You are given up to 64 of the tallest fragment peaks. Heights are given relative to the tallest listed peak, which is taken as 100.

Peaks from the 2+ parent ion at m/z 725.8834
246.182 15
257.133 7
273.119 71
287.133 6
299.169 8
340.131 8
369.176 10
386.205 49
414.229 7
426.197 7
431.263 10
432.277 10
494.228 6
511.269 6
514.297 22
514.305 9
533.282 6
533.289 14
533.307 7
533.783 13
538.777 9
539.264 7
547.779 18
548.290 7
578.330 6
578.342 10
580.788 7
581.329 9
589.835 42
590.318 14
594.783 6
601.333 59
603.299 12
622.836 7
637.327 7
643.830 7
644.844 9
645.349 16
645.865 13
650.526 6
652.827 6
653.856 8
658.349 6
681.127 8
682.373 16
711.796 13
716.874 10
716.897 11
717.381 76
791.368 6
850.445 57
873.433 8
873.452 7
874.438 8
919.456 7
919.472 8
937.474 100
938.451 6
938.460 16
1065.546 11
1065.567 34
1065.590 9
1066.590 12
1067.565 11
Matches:
  SGQLKSGGSAFGQVK (confidence 99%)
Molecular formula: C62H103N19O21
Theoretical neutral mass: 1449.7576 Da
Precursor mass error: -3.7 ppm
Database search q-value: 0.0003
Measured neutral mass: 1449.752 Da
Stretches of unproven order: G8-A10
Peak annotations: y2 246.182 | y4 431.263 | y5 578.330 | y9 850.445 | y10 937.474 | y11 1065.567 | y11^2 533.289 | y12^2 589.835 | y13^2 653.856 | y14^2 682.373 | b3 273.119 | b4 386.205 | b5 514.297 | b6 601.333 | b7 658.349 | b10 873.433 | b12^2 539.264 | b13^2 603.299 | b14^2 652.827 | y4-17 414.229 | y10-18 919.456 | y13-18^2 644.844 | y13-17^2 645.349 | b4-17 369.176 | b13-17^2 594.783 | b14-18^2 643.830 | precursor-18^2 716.874 | precursor-17^2 717.381 | internal-GQL 299.169 | b10+i 874.438

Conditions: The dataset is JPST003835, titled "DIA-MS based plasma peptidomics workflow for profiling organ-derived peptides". Taxon: Mus musculus. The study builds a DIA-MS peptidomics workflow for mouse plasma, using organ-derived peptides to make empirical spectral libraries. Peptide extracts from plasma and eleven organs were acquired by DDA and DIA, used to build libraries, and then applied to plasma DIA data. Conditions of this sample: material: muscle; extract: endogenous peptide extract. Enzyme field: none; sample not digested. Acquisition was done on timsTOF HT.